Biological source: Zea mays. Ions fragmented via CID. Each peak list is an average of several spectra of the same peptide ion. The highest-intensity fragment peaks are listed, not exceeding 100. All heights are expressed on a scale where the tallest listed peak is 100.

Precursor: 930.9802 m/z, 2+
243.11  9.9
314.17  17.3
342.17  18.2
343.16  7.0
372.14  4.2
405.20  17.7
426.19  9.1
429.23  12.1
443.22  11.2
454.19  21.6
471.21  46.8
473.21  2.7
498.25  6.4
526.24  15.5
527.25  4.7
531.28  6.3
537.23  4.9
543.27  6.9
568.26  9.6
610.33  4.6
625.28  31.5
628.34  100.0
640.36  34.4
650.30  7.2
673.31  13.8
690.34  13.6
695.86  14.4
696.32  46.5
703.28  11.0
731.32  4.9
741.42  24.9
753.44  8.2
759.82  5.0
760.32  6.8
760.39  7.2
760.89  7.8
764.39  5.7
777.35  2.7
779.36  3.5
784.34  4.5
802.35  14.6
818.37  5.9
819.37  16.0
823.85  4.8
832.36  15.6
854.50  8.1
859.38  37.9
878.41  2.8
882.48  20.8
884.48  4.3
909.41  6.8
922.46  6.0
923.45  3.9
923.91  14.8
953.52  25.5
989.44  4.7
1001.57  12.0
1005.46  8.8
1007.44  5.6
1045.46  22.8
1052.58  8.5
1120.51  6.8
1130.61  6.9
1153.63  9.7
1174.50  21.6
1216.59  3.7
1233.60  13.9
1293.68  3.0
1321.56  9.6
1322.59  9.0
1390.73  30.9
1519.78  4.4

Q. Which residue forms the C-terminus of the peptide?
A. It is lysine (K).

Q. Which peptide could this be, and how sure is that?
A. AGNVEPYEFILPPTWK
Assignment confidence: 99%

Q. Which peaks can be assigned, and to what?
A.
628.34 y5
471.21 b5
1390.73 y11
741.42 y6
454.19 b5-NH3
342.17 b4
314.17 a4
695.86 y11^2
1233.60 b11
1001.57 y8
443.22 a5
243.11 b3
568.26 b6
854.50 y7
760.89 y12^2 isotope
760.39 y12^2
650.30 internal PYEFI
343.16 internal NVE
1130.61 y9
1120.51 b10
531.28 y4
922.46 parent-NH3^2
1007.44 b9
731.32 b7
537.23 internal PYEF
989.44 b9-H2O
610.33 y5-H2O
1519.78 y12
1293.68 y10

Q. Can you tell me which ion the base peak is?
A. The ion observed at m/z 628.34 is y5. It represents the last 5 residues (PPTWK), charge 1+.

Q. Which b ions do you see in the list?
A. b3, b4, b5, b6, b7, b9, b10 and b11.

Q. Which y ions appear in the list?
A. y4, y5, y6, y7, y8, y9, y10, y11 and y12.